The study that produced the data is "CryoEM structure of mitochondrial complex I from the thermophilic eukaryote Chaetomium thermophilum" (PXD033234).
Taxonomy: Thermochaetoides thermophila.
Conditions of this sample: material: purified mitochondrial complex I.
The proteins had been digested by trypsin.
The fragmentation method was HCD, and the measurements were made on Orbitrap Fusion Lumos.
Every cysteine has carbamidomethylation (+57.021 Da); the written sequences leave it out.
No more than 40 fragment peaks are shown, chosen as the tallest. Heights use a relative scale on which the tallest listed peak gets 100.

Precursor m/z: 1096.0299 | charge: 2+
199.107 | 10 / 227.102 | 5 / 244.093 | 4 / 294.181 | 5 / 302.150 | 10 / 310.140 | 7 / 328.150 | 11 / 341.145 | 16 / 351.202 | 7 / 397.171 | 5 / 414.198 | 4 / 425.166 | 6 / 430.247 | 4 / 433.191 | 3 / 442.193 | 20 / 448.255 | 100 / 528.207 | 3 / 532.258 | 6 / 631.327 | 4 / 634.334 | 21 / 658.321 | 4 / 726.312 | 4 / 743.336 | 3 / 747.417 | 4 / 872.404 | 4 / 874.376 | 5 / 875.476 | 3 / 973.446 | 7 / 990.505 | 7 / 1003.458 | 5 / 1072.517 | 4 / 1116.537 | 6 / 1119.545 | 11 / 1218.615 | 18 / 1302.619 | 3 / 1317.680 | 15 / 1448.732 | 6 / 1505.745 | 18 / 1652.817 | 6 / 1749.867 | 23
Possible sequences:
#1 TPENPFGMVVEDQLWPGFK	99%
Molecular formula: C102H147N23O29S; Theoretical neutral mass: 2190.0456 Da; Error: -0.2 ppm; Matched intensity: 93%; Bond coverage: 16 of 18; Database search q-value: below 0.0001; Protein: Uncharacterized protein (CTHT_0024080, G0S549); Residues: 358-376; Neutral mass: 2190.045 Da
Explained peaks:
199.107 | 10 <b2+> / 227.102 | 5 <internal PE> / 244.093 | 4 <internal EN> / 294.181 | 5 <y2+> / 302.150 | 10 <internal PFG> / 310.140 | 7 <b3-H2O+> / 328.150 | 11 <b3+> / 341.145 | 16 <internal PEN> / 351.202 | 7 <y3+> / 397.171 | 5 <n/a> / 414.198 | 4 <a4+> / 425.166 | 6 <b4-NH3+> / 430.247 | 4 <y4-H2O+> / 433.191 | 3 <internal PFGM> / 442.193 | 20 <b4+> / 448.255 | 100 <y4+> / 528.207 | 3 <n/a> / 532.258 | 6 <internal PFGMV> / 631.327 | 4 <internal PFGMVV> / 634.334 | 21 <y5+> / 658.321 | 4 <n/a> / 726.312 | 4 <b7-NH3+> / 743.336 | 3 <b7+> / 747.417 | 4 <y6+> / 872.404 | 4 <n/a> / 874.376 | 5 <b8+> / 875.476 | 3 <y7+> / 973.446 | 7 <b9+> / 990.505 | 7 <y8+> / 1003.458 | 5 <n/a> / 1072.517 | 4 <b10+> / 1116.537 | 6 <n/a> / 1119.545 | 11 <y9+> / 1218.615 | 18 <y10+> / 1302.619 | 3 <n/a> / 1317.680 | 15 <y11+> / 1448.732 | 6 <y12+> / 1505.745 | 18 <y13+> / 1652.817 | 6 <y14+> / 1749.867 | 23 <y15+>